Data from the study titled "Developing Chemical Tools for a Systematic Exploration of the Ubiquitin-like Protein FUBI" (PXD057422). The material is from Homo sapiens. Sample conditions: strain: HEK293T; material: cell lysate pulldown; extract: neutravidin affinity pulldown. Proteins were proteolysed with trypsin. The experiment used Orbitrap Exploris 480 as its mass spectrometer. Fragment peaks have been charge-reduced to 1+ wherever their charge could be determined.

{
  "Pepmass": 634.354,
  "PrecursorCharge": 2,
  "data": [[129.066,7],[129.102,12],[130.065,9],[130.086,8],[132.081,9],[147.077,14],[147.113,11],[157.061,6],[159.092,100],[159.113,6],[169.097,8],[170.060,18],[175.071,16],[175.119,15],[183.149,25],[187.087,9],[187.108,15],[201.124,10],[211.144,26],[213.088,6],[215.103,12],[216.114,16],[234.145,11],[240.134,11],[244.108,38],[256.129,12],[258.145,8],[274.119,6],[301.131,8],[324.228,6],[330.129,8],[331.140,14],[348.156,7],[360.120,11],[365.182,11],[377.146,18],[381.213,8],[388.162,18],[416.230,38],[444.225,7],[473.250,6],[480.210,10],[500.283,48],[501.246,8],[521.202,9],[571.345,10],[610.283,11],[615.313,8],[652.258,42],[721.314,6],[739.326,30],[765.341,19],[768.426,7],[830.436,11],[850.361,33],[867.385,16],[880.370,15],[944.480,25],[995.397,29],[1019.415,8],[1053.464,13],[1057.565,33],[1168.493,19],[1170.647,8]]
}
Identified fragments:
- y1+, 175.119
- a2+, 183.149
- b2+, 211.144
- b3+, 324.228
- y4+, 500.283
- y5+, 615.313
- b7+, 768.426
- y7+, 830.436
- y8+, 944.480
- y9+, 1057.565
- y10+, 1170.647
Peptide candidates:
1) PLLNSKDPIDR, probability 99%
Modifications: none
Calculated mass: 1266.6932 Da
Source protein: Acetyl-CoA carboxylase 1 (ACACA, Q13085)
Position in protein: 1911-1921
Organism: Homo sapiens
Measured neutral mass: 1266.693 Da
Cleavage: one end was not made by the enzyme
Stretches of unproven order: S5-K6, P8-D10